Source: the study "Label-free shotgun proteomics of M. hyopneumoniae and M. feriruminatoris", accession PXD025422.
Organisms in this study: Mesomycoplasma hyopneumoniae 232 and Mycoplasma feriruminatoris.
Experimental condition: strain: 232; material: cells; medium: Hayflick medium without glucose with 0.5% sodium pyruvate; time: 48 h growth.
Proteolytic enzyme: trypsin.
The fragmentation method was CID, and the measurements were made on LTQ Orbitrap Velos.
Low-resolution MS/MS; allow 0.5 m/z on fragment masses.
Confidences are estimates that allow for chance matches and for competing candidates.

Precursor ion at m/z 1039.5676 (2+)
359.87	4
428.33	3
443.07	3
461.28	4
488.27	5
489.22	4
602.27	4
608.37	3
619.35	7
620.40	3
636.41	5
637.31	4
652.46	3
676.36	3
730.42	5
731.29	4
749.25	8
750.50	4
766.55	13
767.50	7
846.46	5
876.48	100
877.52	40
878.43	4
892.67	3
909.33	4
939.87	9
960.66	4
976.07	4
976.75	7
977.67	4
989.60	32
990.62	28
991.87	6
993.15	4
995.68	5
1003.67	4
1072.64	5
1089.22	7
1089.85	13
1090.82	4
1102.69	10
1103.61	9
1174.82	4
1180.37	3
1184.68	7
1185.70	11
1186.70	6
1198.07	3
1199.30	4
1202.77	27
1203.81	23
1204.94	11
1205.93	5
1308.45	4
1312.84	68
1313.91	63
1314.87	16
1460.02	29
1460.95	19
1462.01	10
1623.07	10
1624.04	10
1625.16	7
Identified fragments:
428.33: a4
602.27: b5-NH3
619.35: b5
620.40: b5 13C
749.25: b6-NH3
766.55: b6
767.50: b6 13C
846.46: b7-NH3
876.48: y7
877.52: y7 13C
976.75: b8
977.67: b8 13C
989.60: y8
1072.64: b9-NH3
1089.85: b9
1090.82: b9 13C
1102.69: y9
1174.82: a10
1184.68: b10-H2O
1185.70: b10-NH3
1186.70: b10-NH3 13C
1202.77: b10
1203.81: b10 13C
1312.84: y11
1313.91: y11 13C
1460.02: y12
1460.95: y12 13C
1623.07: y13
1624.04: y13 13C
Sequences that fit:
1. IENVYFPLLIPQDFIEK	0.90
PTMs: none
Chemical formula: C101H152N20O27
Mass error: +3.4 ppm
Protein: Proline--tRNA ligase (proS, Q600Q7)
Species: Mesomycoplasma hyopneumoniae
Measured neutral mass: 2077.121 Da